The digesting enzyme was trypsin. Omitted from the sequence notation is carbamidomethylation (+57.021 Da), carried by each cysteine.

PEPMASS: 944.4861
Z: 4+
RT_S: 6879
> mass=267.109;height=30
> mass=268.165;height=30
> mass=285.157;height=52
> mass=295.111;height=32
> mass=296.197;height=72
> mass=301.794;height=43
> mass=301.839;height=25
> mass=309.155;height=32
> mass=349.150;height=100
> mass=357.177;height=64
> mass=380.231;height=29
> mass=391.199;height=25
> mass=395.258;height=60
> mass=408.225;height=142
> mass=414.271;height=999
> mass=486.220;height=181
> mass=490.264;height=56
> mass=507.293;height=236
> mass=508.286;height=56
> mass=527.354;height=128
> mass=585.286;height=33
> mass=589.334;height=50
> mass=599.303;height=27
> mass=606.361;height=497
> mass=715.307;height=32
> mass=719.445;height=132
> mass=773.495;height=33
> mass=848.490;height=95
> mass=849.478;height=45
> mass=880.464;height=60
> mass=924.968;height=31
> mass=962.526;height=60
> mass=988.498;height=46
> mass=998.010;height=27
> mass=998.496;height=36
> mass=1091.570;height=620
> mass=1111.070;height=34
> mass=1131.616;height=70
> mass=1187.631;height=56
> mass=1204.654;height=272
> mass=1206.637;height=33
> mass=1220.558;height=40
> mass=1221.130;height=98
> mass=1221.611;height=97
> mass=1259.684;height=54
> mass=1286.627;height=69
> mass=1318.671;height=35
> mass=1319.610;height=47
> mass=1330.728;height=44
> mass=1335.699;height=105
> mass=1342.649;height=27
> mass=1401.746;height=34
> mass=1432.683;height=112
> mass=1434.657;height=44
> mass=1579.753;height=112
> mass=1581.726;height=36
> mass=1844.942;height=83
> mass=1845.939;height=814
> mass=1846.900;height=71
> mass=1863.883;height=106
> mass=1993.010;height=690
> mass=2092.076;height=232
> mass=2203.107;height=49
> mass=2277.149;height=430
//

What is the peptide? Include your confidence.
PNPVVVLENELMYGQVFPMSEAAQKDDFVIPIGK, confident

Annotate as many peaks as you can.
int. PIG = 268.17 | int. GQV = 285.16 | int. MY = 295.11 | int. PVV = 296.20 | b3 = 309.16 | int. YGQ = 349.15 | int. LEN = 357.18 | a4 = 380.23 | b4-NH3 = 391.20 | b4 = 408.23 | y4 = 414.27 | int. LENE = 486.22 | b5-NH3 = 490.26 | b5 = 507.29 | y5 = 527.35 | b6-NH3 = 589.33 | b6 = 606.36 | b7 = 719.45 | y7 = 773.50 | b8 = 848.49 | b9 = 962.53 | y18-NH3++ = 988.50 | b10 = 1091.57 | b11-NH3 = 1187.63 | b11 = 1204.65 | b12-NH3 = 1318.67 | y12 = 1330.73 | b12 = 1335.70 | y17 = 1845.94 | y18 = 1993.01 | y19 = 2092.08 | y20-NH3 = 2203.11 | y21 = 2277.15

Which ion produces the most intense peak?
Peak m/z 414.271 -> y4: the last 4 residues (PIGK), charge 1+.

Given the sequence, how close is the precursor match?
The m/z should be 944.4835 in theory, so the error is +2.8 ppm.

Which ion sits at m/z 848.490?
The ion b8 gives the peak at m/z 848.490; it corresponds to the first 8 residues (PNPVVVLE), charge 1+.

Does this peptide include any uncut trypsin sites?
It contains 1, located after K25.